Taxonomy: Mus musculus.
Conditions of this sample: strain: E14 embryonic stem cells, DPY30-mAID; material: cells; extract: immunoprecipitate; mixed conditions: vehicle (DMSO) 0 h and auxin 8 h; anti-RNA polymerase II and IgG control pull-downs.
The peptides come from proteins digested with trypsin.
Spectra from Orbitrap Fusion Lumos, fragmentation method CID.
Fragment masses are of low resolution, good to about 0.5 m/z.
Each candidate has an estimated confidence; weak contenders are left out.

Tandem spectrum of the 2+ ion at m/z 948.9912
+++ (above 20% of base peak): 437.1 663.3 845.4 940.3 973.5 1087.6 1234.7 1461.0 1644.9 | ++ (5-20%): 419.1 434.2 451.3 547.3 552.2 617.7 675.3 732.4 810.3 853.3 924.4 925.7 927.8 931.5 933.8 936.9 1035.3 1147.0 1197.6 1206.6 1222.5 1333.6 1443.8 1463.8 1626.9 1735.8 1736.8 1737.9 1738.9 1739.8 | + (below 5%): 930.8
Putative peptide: (tmtpro)-ELQGLQNFPEPSPH (secure, 99%)
Cleavages seen: 10 of 13 | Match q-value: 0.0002 | Organism: Mus musculus | Stretches of unproven order: P9-E10, P11-S12, P13-H14
Interpreted peaks: y4 (437.1) | y6 (663.3) | y7 (810.3) | y8 (924.4) | y11 (1222.5) | y13 (1463.8) | b1 (434.2) | b2 (547.3) | b3 (675.3) | b4 (732.4) | b5 (845.4) | b6 (973.5) | b7 (1087.6) | b8 (1234.7) | b12 (1644.9) | y4-H2O (419.1) | y9-NH3 (1035.3) | y12-NH3 (1333.6) | b10-NH3 (1443.8) | b12-H2O (1626.9) | precursor-H2O^2 (940.3)